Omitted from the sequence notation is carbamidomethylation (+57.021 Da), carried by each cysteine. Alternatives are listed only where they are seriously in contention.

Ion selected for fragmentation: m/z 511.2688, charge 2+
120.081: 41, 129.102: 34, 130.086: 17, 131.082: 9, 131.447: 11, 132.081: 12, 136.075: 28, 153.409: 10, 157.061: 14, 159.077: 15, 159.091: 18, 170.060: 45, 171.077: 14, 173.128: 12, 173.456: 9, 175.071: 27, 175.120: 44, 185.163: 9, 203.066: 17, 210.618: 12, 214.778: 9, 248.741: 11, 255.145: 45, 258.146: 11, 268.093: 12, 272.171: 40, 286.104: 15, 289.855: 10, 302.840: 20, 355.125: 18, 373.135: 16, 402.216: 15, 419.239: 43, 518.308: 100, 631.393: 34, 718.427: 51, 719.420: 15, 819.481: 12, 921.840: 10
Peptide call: DSTSIVFPR
Est. probability: 99%
PTMs: none
Calculated monoisotopic mass: 1020.5240 Da
Cleavages seen: 7 of 8
Neutral mass: 1020.523 Da
Termini: one end was not made by the enzyme
Matched peaks:
175.120	y1
272.171	y2
419.239	y3
518.308	y4
631.393	y5
718.427	y6
819.481	y7
203.066	b2
255.145	y2-NH3
402.216	y3-NH3
286.104	b3-H2O
373.135	b4-H2O
175.071	a2
120.081	imm F

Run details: The enzyme used for digestion was trypsin. MS instrument: Q Exactive HF.